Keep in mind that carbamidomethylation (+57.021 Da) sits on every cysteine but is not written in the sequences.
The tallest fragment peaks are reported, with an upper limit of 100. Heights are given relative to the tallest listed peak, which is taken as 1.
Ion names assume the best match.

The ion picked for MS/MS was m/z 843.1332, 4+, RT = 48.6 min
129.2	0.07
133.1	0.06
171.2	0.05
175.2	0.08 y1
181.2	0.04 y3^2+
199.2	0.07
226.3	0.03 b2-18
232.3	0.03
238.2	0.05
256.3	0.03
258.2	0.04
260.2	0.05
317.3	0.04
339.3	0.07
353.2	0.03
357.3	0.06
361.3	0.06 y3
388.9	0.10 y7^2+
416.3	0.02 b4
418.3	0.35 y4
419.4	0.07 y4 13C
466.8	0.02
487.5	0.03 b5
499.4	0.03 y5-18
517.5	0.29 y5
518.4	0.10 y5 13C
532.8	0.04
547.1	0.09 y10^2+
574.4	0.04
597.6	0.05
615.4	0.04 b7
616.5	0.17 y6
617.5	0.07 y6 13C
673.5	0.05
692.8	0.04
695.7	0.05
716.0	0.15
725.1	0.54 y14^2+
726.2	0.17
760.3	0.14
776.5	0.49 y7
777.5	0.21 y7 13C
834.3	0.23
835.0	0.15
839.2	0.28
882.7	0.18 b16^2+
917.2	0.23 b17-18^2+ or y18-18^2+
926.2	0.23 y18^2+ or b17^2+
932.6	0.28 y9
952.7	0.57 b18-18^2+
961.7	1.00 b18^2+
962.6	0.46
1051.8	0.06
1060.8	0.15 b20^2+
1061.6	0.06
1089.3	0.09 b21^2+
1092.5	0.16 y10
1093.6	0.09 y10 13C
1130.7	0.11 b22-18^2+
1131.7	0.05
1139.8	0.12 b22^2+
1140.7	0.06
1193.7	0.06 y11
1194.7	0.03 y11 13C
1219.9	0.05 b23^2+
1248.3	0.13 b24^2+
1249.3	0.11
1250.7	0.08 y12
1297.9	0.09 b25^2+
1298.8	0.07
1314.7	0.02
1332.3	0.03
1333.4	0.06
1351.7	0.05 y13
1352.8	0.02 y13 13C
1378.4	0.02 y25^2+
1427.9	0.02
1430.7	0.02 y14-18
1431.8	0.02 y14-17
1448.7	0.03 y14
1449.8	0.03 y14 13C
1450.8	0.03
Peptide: KDATAAGVNVHYYEDESAPTGTCGVCVVGGER
Estimated confidence: 99%
Modified residues: only the fixed ones
Formula: C140H217N41O52S2
Mass error: -0.0 ppm
Matched intensity: 68%
Bonds covered: 17 of 31

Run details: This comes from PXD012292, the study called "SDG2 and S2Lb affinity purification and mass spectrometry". The biological source of the sample is Arabidopsis thaliana. Recorded for this sample: material: seedlings; time: 10 days old. Proteins were proteolysed with trypsin. Instrument for these spectra: Orbitrap Fusion. MS2 resolution: low (0.5 m/z tolerance).